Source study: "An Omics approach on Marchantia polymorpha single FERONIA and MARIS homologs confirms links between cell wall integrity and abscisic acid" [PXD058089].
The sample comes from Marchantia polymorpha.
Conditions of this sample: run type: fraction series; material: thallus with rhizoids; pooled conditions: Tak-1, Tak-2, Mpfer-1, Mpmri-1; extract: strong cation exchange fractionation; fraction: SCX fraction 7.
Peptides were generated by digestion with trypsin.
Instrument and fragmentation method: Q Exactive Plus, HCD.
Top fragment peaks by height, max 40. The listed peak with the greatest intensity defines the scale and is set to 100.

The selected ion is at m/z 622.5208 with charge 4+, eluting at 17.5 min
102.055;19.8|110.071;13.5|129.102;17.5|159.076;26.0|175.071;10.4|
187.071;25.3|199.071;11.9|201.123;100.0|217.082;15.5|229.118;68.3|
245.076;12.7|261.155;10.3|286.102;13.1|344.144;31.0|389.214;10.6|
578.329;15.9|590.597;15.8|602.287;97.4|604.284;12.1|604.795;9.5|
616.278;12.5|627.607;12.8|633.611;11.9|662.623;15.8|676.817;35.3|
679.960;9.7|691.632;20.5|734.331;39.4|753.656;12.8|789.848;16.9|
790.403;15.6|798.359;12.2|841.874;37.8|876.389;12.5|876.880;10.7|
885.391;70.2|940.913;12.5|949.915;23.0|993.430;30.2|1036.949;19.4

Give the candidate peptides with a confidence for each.
VEDASSESSQDGSHSGHGSGSLGANK 99%

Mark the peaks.
102.055	E immonium
110.071	H immonium
129.102	y(1)-H2O
159.076	int(AS)
175.071	int(SS)
187.071	int(DA)
199.071	int(SE-H2O)
201.123	a(2)
217.082	int(SE)
229.118	b(2)
245.076	int(ED)
261.155	y(2)
344.144	b(3)
389.214	y(4)
590.597	y(19)^3+
604.795	y(13)^2+
633.611	y(20)^3+
662.623	y(21)^3+
676.817	y(15)^2+
691.632	y(22)^3+
734.331	y(16)^2+
753.656	y(24)^3+
789.848	y(17)-NH3^2+
790.403	y(9)
798.359	y(17)^2+
841.874	y(18)^2+
876.389	y(19)-H2O^2+
876.880	y(19)-NH3^2+
885.391	y(19)^2+
940.913	y(20)-H2O^2+
949.915	y(20)^2+
993.430	y(21)^2+
1036.949	y(22)^2+

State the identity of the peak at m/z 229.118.
At m/z 229.118: b(2), corresponding to the first 2 residues (VE), charge 1+.

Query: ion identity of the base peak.
The identity of the m/z 201.123 peak is a(2): the first 2 residues (VE), charge 1+, minus CO.